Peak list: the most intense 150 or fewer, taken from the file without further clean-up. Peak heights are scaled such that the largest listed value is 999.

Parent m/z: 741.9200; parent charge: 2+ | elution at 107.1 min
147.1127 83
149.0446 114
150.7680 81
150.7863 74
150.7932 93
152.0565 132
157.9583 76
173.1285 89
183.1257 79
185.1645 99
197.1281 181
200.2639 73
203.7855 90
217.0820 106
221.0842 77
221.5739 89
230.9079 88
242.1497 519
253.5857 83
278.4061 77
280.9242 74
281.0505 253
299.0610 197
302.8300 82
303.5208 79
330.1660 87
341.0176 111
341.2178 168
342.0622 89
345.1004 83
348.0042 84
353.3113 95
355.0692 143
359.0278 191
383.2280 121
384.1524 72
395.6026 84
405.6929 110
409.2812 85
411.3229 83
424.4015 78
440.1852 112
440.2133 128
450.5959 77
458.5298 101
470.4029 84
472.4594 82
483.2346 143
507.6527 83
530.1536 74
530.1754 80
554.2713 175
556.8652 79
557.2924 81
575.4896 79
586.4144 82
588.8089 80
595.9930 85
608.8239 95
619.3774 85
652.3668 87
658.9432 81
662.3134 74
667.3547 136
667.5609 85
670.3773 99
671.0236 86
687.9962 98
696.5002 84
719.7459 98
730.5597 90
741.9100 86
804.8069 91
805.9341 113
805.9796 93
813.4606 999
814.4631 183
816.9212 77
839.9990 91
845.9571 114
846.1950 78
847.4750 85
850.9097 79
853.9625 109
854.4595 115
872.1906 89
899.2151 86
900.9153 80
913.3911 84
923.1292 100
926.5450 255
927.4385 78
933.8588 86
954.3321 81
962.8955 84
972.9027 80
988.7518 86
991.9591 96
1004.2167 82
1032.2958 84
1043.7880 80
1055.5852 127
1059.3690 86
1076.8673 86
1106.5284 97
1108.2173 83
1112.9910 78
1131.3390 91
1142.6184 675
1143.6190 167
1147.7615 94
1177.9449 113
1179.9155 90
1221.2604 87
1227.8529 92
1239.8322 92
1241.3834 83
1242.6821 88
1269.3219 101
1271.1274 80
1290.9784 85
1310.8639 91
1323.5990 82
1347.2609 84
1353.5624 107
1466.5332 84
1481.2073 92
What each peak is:
m/z 147.1127: y1
m/z 242.1497: b3
m/z 330.1660: internal SEL
m/z 341.2178: b4
m/z 483.2346: internal PAWQ
m/z 554.2713: internal PAWQA
m/z 557.2924: b6
m/z 652.3668: b7-H2O
m/z 667.3547: internal PAWQAL
m/z 670.3773: b7
m/z 813.4606: y7
m/z 814.4631: y7 iso1
m/z 926.5450: y8
m/z 1055.5852: y9
m/z 1142.6184: y10
m/z 1143.6190: y10 iso1
Rank 1: GALVSELPAWQALK, probability 0.90
Chemical formula: C69H111N17O19; Precursor error: +0.8 ppm; Explained intensity: 28%; Cleavages seen: 6 of 13; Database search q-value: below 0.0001; From protein: Glucose-6-phosphate isomerase (CHLRE_03g175400v5, A8IE23); Measured neutral mass: 1481.825 Da; Order not fixed by the main ion series: G1-L3, P8-L13

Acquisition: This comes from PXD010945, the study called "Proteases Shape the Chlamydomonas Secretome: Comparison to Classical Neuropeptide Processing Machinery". Taxonomy: Chlamydomonas reinhardtii. Conditions of this sample: material: soluble secretome of mating gametes; extract: SDS-PAGE gel slice, tryptic digest. The protein sample was treated with trypsin for digestion. The data come from Orbitrap Fusion.